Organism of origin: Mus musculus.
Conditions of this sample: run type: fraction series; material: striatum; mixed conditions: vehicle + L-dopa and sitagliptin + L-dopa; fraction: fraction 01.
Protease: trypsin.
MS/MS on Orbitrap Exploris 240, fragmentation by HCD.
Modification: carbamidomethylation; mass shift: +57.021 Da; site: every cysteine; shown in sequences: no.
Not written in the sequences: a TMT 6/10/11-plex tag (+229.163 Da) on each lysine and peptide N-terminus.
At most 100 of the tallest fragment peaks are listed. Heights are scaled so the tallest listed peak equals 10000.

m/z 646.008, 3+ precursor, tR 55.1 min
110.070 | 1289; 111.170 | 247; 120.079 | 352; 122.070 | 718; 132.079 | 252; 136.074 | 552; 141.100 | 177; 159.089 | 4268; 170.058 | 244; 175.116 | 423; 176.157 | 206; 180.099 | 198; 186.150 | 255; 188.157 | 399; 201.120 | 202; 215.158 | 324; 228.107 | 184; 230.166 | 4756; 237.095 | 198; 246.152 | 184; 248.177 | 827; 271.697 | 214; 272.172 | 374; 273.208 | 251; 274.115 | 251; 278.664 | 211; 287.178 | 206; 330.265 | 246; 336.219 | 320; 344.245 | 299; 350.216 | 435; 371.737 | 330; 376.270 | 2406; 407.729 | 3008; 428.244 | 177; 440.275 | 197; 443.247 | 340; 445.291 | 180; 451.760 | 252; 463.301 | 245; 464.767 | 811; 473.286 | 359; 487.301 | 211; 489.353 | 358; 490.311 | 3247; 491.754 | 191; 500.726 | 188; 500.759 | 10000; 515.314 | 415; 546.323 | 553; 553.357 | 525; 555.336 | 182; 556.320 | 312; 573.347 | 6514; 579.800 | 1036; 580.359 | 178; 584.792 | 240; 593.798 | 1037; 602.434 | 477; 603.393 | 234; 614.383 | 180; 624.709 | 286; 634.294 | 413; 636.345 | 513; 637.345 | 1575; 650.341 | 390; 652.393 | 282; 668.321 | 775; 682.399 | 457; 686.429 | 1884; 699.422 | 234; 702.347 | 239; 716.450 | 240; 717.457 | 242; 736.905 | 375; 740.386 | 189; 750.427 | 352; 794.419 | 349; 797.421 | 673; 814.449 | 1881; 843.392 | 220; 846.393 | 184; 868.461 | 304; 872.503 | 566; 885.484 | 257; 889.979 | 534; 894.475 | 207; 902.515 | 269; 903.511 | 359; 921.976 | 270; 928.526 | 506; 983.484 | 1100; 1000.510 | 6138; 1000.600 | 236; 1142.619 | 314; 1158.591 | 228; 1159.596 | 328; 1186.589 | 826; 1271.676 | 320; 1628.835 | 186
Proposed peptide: RAIEDADWIM[Oxidation]NK
Posterior probability: 0.99
PTMs: oxidation on M10 | Molecular formula: C79[13C]8H140N20[15N]2O25S | Calculated mass: 1935.0290 Da | Backbone bonds with an ion: 8 of 11 | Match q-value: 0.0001 | Organism: Mus musculus | Observed mass: 1935.002 Da | Order not fixed by the main ion series: R1-E4
Fragment annotation: {"376.270": "y1", "490.311": "y2", "637.345": "y3", "750.427": "y4", "699.422": "b4", "350.216": "b4^2", "814.449": "b5", "407.729": "b5^2", "885.484": "b6", "443.247": "b6^2", "1000.510": "b7", "500.759": "b7^2", "1186.589": "b8", "593.798": "b8^2", "650.341": "b9^2", "473.286": "y2-NH3", "573.347": "y3-CH4SO", "686.429": "y4-CH4SO", "872.503": "y5-CH4SO", "440.275": "b2-NH3", "553.357": "b3-NH3", "682.399": "b4-NH3", "797.421": "b5-NH3", "868.461": "b6-NH3", "983.484": "b7-NH3", "491.754": "b7-H2O^2", "584.792": "b8-H2O^2", "1158.591": "a8", "159.089": "imm(W)", "230.166": "intact tag"}